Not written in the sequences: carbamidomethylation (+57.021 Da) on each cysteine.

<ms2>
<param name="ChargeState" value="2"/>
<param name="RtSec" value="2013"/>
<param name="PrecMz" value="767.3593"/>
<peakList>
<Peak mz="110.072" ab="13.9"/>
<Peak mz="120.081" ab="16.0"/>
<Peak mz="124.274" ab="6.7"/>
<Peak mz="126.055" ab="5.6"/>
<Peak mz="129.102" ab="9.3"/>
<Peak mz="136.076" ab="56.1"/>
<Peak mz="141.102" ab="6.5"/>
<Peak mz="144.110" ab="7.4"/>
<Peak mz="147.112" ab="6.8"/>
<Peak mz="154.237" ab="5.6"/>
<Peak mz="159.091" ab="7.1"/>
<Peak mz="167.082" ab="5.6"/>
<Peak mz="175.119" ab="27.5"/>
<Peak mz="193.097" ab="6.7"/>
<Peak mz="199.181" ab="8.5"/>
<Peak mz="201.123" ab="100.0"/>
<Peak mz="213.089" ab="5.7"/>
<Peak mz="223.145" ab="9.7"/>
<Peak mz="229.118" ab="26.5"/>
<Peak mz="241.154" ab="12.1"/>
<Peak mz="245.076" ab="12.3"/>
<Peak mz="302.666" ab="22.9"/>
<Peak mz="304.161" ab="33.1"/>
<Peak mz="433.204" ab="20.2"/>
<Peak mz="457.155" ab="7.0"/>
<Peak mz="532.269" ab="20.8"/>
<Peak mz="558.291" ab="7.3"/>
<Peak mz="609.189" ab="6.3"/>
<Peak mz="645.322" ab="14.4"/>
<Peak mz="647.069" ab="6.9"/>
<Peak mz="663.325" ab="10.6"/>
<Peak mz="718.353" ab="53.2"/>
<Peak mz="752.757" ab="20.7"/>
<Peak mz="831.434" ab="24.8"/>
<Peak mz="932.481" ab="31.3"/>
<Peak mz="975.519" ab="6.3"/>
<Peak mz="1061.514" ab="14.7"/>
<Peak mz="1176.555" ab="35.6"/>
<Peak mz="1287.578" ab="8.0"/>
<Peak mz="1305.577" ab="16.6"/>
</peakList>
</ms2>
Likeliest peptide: DLEDETLWVEER
Assignment confidence: near certain, 99%
PTMs: none
Elemental formula: C66H100N16O26
Theoretical neutral mass: 1532.6995 Da
Precursor mass error: +3.0 ppm
Share of listed intensity explained: 60%
Bond coverage: 10 of 11
Measured neutral mass: 1532.704 Da
Residues whose order the peaks leave open: D1-L2
Fragment ions:
ion	m/z
imm. W	159.091
y1	175.119
a2	201.123
b2	229.118
internal ED	245.076
y2	304.161
y3	433.204
y4	532.269
y5	718.353
y6	831.434
y7	932.481
y8	1061.514
y9	1176.555
y10-H2O	1287.578
y10	1305.577

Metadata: The protease here was trypsin. Setup: Q Exactive HF, HCD.